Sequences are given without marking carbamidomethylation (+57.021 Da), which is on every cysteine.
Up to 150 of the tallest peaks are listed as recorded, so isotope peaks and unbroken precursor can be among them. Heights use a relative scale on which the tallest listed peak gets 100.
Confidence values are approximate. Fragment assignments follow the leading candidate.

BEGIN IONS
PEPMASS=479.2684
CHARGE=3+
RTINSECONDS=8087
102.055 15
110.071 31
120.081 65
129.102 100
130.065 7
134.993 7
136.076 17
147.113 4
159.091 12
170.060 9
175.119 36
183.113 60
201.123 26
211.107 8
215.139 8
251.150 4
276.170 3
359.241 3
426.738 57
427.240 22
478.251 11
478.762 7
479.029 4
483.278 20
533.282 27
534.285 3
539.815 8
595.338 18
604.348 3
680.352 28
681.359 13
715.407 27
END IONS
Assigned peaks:
175.119: y1
359.241: y3
715.407: y6
426.738: y7^2
483.278: y8^2
539.815: y9^2
604.348: y10^2
595.338: y10-H2O^2
211.107: b2-H2O
102.055: a1
201.123: a2
251.150: LH internal
110.071: imm. H
427.240: y7^2+i
Putative peptide: EVEILHDQLLAR (very high)
Elemental formula: C63H106N18O20
Explained intensity: 42%
Backbone bonds with an ion: 7 of 11
Source protein: RecBCD enzyme subunit RecC (recC, Q88DZ4)
Location: 399-410
Protein's organism: Pseudomonas putida

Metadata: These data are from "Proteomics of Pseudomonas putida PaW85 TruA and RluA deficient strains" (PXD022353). This sample is of Pseudomonas putida KT2440 origin. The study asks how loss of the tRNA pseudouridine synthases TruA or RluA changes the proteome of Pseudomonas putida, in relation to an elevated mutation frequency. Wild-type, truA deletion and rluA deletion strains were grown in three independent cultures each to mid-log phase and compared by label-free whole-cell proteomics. Conditions of this sample: strain: PaW85 (KT2440 isogenic); material: whole cells; genotype: wild type; medium: M9 glucose + casamino acids; time: mid-log phase. Protein cleavage by trypsin. Which instrument? LTQ Orbitrap XL.